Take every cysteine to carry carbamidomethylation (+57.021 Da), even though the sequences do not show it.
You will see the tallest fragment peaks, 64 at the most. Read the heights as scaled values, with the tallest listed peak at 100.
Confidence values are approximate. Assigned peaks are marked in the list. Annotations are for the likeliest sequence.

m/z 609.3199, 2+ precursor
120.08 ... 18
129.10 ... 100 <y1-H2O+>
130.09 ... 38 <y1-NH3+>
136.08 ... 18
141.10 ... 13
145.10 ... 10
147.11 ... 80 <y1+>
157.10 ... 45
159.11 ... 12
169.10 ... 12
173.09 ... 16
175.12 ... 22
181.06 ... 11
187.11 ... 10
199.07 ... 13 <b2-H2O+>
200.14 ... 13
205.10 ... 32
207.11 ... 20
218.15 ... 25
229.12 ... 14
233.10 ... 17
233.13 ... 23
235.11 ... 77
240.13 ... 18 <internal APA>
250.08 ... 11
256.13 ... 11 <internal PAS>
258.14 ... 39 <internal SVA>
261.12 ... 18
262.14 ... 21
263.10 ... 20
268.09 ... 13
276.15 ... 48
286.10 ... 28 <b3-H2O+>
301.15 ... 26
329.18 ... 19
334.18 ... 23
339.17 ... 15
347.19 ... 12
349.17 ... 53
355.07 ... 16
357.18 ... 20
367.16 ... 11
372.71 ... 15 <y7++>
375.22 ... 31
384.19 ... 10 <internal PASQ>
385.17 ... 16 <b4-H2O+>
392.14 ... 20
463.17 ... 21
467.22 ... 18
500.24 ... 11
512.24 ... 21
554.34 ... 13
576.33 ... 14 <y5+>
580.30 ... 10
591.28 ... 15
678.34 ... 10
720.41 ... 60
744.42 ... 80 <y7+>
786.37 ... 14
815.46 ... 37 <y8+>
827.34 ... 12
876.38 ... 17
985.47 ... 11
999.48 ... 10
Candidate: ESSVAPASQTIK [fairly confident]
Molecular formula: C51H88N14O20
Monoisotopic mass: 1216.6299 Da
Error: -3.8 ppm

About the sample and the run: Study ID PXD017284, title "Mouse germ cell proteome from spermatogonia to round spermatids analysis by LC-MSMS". In terms of species, the sample is from Mus musculus. The sample: material: male germ cells; fraction: fraction 1. The enzyme used for digestion was trypsin. Instrument: Q Exactive HF, HCD.